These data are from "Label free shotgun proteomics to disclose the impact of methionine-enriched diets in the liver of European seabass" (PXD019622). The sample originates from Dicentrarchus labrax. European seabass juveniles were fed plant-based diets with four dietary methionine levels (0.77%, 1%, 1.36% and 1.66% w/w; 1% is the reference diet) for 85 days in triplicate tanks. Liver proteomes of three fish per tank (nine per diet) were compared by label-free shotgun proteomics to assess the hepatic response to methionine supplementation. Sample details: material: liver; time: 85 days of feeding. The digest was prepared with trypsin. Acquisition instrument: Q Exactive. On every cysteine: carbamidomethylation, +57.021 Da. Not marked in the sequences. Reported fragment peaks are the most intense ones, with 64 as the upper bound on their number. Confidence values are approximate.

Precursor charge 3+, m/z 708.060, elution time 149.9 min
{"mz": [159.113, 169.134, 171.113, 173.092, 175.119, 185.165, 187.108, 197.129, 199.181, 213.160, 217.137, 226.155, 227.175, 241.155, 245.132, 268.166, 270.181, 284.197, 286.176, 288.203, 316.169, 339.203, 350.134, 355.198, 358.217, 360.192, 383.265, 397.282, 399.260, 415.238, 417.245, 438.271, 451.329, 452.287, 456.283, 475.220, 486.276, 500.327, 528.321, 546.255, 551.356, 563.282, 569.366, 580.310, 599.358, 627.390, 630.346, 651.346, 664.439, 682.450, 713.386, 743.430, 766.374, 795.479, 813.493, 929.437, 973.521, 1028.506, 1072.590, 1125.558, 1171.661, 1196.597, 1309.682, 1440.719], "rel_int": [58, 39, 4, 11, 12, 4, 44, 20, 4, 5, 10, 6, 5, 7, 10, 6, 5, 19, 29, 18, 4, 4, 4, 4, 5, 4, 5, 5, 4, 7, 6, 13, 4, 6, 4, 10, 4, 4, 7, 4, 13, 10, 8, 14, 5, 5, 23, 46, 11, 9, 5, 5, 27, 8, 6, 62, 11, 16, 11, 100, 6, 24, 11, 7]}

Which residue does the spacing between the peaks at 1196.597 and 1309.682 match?
Delta = 113.085; match: leucine or isoleucine (L/I) (residue mass 113.084).

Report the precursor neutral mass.
2121.158 Da, which is the difference m/z − 1.00728 multiplied by 3.

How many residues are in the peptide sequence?
19 residues in total.

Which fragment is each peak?
175.119 y1; 288.203 y2; 417.245 y3; 580.310 y4; 651.346 y5; 766.374 y6; 929.437 y7; 1028.506 y8; 1125.558 y9; 563.282 y9++; 1196.597 y10; 1309.682 y11; 1440.719 y12; 187.108 b2; 286.176 b3; 399.260 b4; 456.283 b5; 569.366 b6; 682.450 b7; 813.493 b8; 268.166 b3-H2O; 438.271 b5-H2O; 551.356 b6-H2O; 664.439 b7-H2O; 795.479 b8-H2O; 159.113 a2; 169.134 int PV-CO; 171.113 int LG; 185.165 int VL-CO; 197.129 int PV; 199.181 int LL-CO; 213.160 int VL; 217.137 int LM-CO; 227.175 int LL; 245.132 int LM; 270.181 int VLG; 284.197 int LGL; 316.169 int MLA; 350.134 int YDA; 358.217 int LLM; 360.192 int PVY; 383.265 int VLGL; 397.282 int LGLL; 415.238 int GLLM; 475.220 int PVYD; 546.255 int PVYDA

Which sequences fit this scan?
SVVLGLLMLAPVYDAYELR
Reliability: 99%
Runners-up: none close
Likely interfering peptide: TALLDAAGVASLLSTAEAVVTEIPKEEK (4+), giving 173.092 b2; 630.346 y5; 713.386 b8; 743.430 y6; 973.521 y8; 1072.590 y9; 1171.661 y10